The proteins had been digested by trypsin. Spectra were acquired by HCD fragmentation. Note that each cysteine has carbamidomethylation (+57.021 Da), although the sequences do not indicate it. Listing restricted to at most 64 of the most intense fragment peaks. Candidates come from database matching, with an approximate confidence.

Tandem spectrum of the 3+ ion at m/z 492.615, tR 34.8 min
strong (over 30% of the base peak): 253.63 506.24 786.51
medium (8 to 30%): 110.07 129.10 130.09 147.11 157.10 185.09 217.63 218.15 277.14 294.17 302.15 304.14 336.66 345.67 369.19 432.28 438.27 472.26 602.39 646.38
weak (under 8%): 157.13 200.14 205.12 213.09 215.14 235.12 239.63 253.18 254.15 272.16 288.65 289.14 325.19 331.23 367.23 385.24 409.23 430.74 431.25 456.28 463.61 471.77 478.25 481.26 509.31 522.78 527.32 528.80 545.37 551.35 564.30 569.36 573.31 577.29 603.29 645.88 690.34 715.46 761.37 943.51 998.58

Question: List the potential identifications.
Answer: SPHRPN[+0.9840]AIGLTLAK, near certain

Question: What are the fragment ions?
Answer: 110.07 -> imm. H, 129.10 -> y1-H2O, 130.09 -> y1-NH3, 147.11 -> y1, 157.10 -> a2, 185.09 -> b2, 200.14 -> y2-H2O, 213.09 -> internal PN[+0.9840], 215.14 -> internal LT, 218.15 -> y2, 235.12 -> internal PH, 239.63 -> b4++, 254.15 -> internal GLT-H2O, 272.16 -> internal GLT, 294.17 -> internal HR, 304.14 -> b3-H2O, 331.23 -> y3, 336.66 -> b6-H2O++, 345.67 -> b6++, 369.19 -> internal RPN[+0.9840], 385.24 -> y8-NH3++, 431.25 -> y12+++, 432.28 -> y4, 463.61 -> y13+++, 478.25 -> b4, 506.24 -> internal HRPN[+0.9840], 522.78 -> b10++, 545.37 -> y5, 564.30 -> b11-H2O++, 573.31 -> b11++, 602.39 -> y6, 646.38 -> y12++, 690.34 -> b6, 715.46 -> y7, 761.37 -> b7, 786.51 -> y8, 998.58 -> y10